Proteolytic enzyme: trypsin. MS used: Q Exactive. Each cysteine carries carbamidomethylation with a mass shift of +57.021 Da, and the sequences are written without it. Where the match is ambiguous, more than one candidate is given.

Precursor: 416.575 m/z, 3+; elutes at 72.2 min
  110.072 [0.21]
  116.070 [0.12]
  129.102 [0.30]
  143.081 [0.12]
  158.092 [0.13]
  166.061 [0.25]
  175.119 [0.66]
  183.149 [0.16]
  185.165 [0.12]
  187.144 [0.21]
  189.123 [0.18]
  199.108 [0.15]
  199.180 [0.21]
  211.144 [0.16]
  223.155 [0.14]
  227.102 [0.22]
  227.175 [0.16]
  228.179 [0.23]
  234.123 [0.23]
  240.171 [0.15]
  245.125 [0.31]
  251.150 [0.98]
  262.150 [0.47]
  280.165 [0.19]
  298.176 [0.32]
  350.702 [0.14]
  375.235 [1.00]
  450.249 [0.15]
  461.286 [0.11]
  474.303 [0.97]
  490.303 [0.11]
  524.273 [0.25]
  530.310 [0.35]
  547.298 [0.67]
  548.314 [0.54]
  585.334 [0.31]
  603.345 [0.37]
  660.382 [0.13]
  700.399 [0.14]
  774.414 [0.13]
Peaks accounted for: 175.119 is y1, 262.150 is y2, 375.235 is y3, 474.303 is y4, 603.345 is y5, 700.399 is y6, 350.702 is y6^2+, 251.150 is b2, 461.286 is b4, 548.314 is b5, 774.414 is b7, 158.092 is y1-NH3, 245.125 is y2-NH3, 585.334 is y5-H2O, 530.310 is b5-H2O, 223.155 is a2, 183.149 is int. PL-CO, 199.108 is int. PE-CO, 211.144 is int. PL, 227.102 is int. PE, 280.165 is int. PLS-H2O, 298.176 is int. PLS, 524.273 is int. PLSPE, 110.072 is H immonium
Hits:
* LHPLSPEVISR: 0.99
Mods: none | Matched intensity: 72% | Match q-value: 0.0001